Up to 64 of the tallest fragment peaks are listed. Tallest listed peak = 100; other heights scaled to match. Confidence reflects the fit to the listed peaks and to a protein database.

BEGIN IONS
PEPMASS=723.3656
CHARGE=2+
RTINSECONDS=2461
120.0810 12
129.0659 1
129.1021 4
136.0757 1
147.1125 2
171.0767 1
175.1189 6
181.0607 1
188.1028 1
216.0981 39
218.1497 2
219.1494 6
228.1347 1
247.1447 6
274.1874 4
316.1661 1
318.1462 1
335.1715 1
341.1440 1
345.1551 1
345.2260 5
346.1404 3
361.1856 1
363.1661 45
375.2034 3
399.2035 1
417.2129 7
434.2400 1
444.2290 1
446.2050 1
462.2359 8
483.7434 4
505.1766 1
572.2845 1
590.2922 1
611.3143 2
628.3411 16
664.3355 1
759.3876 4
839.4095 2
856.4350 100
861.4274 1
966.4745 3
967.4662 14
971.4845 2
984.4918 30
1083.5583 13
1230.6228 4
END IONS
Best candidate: TNFVQPMPGEGLR
Match confidence: high
Chemical formula: C63H100N18O19S | Monoisotopic mass: 1444.7133 Da | Precursor mass error: +2.3 ppm | Backbone bonds with an ion: 8 of 12 | From protein: E3 SUMO-protein ligase RanBP2 (RANBP2, P49792) | Protein positions: 1004-1016 | Observed mass: 1444.717 Da | Order not fixed by the main ion series: T1-N2, P8-E10, G11-L12
Marked peaks: 175.1189 y1, 345.2260 y3, 628.3411 y6, 759.3876 y7, 856.4350 y8, 984.4918 y9, 1083.5583 y10, 1230.6228 y11, 216.0981 b2, 363.1661 b3, 462.2359 b4, 590.2922 b5, 611.3143 y6-NH3, 839.4095 y8-NH3, 966.4745 y9-H2O, 967.4662 y9-NH3, 483.7434 y9-H2O++, 345.1551 b3-H2O, 346.1404 b3-NH3, 444.2290 b4-H2O, 572.2845 b5-H2O, 188.1028 a2, 335.1715 a3, 434.2400 a4, 219.1494 int(FV-CO), 228.1347 int(VQ), 247.1447 int(FV), 341.1440 int(PGEG), 361.1856 int(NFV), 375.2034 int(FVQ), 120.0810 F immonium

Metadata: The sample was sourced from Homo sapiens. Digestion protease: trypsin. Ion dissociation was performed by HCD.